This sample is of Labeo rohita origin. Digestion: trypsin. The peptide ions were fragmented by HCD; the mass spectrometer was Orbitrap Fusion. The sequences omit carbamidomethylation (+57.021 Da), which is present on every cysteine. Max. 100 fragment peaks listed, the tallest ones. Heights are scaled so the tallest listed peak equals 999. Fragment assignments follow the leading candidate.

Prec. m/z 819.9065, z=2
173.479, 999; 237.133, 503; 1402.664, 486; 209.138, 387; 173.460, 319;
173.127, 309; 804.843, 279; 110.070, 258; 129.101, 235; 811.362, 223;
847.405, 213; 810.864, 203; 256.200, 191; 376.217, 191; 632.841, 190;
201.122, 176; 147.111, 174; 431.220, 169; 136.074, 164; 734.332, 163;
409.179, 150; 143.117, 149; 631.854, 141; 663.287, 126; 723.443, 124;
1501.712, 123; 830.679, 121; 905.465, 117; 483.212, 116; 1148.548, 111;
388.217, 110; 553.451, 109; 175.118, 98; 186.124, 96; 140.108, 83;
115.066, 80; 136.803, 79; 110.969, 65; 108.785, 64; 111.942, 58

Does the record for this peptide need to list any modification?
Yes, it has deamidation on N13.

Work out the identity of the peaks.
110.070 Imm-H | 129.101 y1-H2O | 147.111 y1 | 201.122 y2-NH3 | 209.138 a2 | 237.133 b2 | 376.217 y4 | 409.179 b4 | 663.287 y7 | 734.332 y8 | 847.405 y9 | 905.465 b9 | 1148.548 b12 | 1402.664 y15 | 1501.712 y16

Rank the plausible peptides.
HVGDLGNVIAGDN[Deamidated]GTAK
Match confidence: high
Close rivals: none

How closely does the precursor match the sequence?
Expected m/z 819.9077; deviation -1.5 ppm.

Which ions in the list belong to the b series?
b2, b4, b9 and b12.

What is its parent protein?
Superoxide dismutase [Cu-Zn] (ROHU_012139, A0A498LF02), residues 81 to 97; it is shared, with other genes numbering 1.

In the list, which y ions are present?
y1, y4, y7, y8, y9, y15 and y16.